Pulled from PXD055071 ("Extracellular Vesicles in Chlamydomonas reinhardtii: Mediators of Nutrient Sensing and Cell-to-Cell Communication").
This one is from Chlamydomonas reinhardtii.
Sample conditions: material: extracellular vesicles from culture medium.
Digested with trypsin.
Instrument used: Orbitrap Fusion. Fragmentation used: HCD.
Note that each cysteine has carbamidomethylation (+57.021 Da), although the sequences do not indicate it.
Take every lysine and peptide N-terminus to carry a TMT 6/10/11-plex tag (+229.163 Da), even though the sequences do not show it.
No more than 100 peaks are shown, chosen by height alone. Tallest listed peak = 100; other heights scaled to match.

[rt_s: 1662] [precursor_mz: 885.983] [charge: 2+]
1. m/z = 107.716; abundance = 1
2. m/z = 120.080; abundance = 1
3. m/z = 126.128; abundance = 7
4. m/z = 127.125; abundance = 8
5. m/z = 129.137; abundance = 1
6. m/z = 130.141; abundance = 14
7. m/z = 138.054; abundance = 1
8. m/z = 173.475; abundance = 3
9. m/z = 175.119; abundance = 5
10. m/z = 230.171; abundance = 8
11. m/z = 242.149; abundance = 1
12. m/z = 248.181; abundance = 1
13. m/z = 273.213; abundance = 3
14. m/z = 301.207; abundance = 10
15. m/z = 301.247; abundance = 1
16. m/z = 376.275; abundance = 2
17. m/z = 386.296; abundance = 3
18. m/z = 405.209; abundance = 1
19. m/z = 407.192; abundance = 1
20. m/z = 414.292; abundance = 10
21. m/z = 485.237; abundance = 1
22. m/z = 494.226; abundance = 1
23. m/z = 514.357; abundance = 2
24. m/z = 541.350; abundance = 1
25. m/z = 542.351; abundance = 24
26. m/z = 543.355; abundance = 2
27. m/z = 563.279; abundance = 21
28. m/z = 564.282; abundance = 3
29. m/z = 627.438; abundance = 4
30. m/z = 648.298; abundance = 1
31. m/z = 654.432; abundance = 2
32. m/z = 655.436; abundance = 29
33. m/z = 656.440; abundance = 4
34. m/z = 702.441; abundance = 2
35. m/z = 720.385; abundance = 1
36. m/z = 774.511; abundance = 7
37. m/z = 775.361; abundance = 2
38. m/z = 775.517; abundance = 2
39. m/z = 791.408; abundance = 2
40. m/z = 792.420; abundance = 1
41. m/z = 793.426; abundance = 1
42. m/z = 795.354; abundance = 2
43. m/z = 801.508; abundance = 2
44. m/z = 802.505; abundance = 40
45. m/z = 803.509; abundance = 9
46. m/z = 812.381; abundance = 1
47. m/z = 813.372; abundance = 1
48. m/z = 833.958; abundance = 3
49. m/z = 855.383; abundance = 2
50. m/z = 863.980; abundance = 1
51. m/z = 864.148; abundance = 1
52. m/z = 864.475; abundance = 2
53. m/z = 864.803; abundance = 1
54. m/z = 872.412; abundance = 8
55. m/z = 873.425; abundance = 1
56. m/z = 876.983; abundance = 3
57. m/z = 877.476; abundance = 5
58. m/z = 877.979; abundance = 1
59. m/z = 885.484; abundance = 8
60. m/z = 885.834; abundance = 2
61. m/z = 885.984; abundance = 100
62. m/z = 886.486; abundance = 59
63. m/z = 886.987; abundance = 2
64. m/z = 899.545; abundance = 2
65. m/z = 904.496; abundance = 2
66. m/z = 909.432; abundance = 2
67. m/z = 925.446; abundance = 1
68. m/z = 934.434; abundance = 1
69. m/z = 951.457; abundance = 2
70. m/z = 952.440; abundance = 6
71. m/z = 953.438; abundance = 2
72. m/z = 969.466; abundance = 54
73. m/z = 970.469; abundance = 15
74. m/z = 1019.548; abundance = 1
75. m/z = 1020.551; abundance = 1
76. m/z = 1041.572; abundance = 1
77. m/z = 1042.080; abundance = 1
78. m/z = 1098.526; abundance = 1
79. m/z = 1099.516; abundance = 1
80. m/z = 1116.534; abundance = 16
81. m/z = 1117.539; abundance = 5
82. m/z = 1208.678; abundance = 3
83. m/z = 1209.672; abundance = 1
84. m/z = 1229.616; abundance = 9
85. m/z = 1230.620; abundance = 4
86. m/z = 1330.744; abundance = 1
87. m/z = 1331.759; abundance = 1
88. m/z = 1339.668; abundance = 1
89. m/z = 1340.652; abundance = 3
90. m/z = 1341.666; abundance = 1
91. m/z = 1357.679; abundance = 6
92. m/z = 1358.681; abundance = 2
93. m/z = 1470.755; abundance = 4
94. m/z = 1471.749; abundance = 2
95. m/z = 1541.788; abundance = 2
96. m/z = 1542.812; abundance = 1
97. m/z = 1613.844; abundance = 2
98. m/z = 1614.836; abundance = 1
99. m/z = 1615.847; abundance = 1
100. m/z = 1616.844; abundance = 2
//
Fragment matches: 175.119 is y1+ +R, 405.209 is y3+ +TE, 563.279 is y5+ +SA, 775.361 is y7+ +PD, 872.412 is y8+ +P, 969.466 is y9+ +P, 485.237 is y9++, 1116.534 is y10+ +F, 1229.616 is y11+ +L, 1357.679 is y12+ +Q, 1470.755 is y13+ +L, 301.207 is b1+ +A, 414.292 is b2+ +L, 542.351 is b3+ +Q, 655.436 is b4+ +L, 802.505 is b5+ +F, 855.383 is y8-NH3+, 951.457 is y9-H2O+, 952.440 is y9-NH3+, 1098.526 is y10-H2O+, 1099.516 is y10-NH3+, 1339.668 is y12-H2O+, 1340.652 is y12-NH3+, 273.213 is a1+, 386.296 is a2+, 514.357 is a3+, 627.438 is a4+, 774.511 is a5+, 876.983 is precursor-H2O++, 877.476 is precursor-NH3++, 885.984 is precursor++, 242.149 is int LQ, 407.192 is int PPPD, 494.226 is int PPPDS, 120.080 is imm F, 230.171 is whole tag, 126.128 is tag reporter, 127.125 is tag reporter, 129.137 is tag reporter, 130.141 is tag reporter, 543.355 is b3+ 13C, 564.282 is y5+ 13C, 656.440 is b4+ 13C, 775.517 is a5+ 13C, 803.509 is b5+ 13C, 877.979 is precursor-NH3++ 13C, 886.486 is precursor++ 13C, 886.987 is precursor++ 13C2, 953.438 is y9-NH3+ 13C, 970.469 is y9+ 13C, 1117.539 is y10+ 13C, 1230.620 is y11+ 13C, 1341.666 is y12-NH3+ 13C, 1358.681 is y12+ 13C, 1471.749 is y13+ 13C
Matches: {"ALQLFPPPDSATER": 0.99}
Modified residues: only the fixed ones
Monoisotopic mass: 1769.9515 Da
Cleavages seen: 10 of 13
From protein: Clathrin adaptor alpha/beta/gamma-adaptin appendage Ig-like subdomain domain-containing protein (CHLRE_12g488850v5, A0A2K3D282)
Observed mass: 1769.951 Da
Stretches of unproven order: P8-D9, S10-A11, T12-E13